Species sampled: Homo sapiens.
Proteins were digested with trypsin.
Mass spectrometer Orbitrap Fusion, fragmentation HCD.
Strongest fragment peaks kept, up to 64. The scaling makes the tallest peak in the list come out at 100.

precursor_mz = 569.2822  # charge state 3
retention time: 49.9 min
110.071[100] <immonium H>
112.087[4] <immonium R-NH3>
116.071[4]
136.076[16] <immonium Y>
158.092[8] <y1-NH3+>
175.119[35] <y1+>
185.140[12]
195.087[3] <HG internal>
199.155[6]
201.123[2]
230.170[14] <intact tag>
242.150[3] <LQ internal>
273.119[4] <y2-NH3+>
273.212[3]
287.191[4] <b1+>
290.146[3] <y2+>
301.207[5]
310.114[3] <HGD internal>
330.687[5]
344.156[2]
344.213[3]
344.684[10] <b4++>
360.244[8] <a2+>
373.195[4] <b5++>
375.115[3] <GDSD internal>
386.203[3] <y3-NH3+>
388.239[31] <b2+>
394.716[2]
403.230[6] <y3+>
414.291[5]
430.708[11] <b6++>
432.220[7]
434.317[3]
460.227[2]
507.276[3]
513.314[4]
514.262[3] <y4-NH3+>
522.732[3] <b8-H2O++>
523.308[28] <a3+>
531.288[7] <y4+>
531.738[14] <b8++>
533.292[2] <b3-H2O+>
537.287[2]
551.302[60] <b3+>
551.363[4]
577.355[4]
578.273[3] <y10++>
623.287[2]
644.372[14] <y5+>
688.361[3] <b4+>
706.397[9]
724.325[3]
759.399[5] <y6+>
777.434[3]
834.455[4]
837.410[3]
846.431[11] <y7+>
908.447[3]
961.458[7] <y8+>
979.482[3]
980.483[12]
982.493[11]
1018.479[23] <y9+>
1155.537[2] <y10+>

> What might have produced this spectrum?
(tmt)-GTYHGDSDLQLDR
Assignment confidence: 99%